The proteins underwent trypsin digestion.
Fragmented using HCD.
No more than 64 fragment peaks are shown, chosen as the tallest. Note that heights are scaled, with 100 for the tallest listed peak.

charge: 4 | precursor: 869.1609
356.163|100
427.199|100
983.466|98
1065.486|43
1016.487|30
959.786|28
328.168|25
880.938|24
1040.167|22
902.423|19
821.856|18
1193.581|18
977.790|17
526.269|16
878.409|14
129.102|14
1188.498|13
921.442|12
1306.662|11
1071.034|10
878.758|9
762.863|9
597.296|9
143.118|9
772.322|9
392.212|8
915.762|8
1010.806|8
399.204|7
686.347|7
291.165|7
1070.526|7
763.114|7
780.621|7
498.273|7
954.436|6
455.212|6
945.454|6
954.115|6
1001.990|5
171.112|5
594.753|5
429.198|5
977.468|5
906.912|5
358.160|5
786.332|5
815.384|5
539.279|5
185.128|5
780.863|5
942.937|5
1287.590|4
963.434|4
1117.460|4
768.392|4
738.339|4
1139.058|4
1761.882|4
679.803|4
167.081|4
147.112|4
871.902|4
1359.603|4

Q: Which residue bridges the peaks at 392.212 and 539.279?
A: The gap comes to 147.067. The residue that fits is phenylalanine (F), residue mass 147.068.

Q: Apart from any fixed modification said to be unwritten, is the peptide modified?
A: Modified: yes (cyclisation to pyroglutamate on the N-terminus).

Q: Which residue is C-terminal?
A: Lysine (K).

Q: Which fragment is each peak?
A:
147.112 y1
291.165 y3
392.212 y4
539.279 y5
686.347 y6
815.384 y7
902.423 y8
1065.486 y9
1193.581 y10
1306.662 y11
880.938 y15++
945.454 y16++
1001.990 y17++
1070.526 y18++
1139.058 y19++
921.442 y23+++
959.786 y24+++
983.466 y25+++
1016.487 y26+++
1040.167 y27+++
356.163 b3
427.199 b4
526.269 b5
597.296 b6
129.102 y1-H2O
328.168 a3
399.204 a4
498.273 a5
143.118 int(AV-CO)
171.112 int(AV)
185.128 int(IA)
358.160 int(EEV)
455.212 int(PEEV)
1071.034 y18++ 13C

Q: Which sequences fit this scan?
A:
1) [Gln->pyro-Glu]-QMIAVADENQNHHLEPEEVLKYSEFFTGSK | 0.99

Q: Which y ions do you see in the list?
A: y1, y3, y4, y5, y6, y7, y8, y9, y10, y11, y15, y16, y17, y18, y19, y23, y24, y25, y26 and y27.

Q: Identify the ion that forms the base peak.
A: The peak at m/z 356.163 is b3: the first 3 residues (QMI), charge 1+.

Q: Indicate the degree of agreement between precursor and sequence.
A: Against the calculated m/z of 869.1634, the error is -2.9 ppm.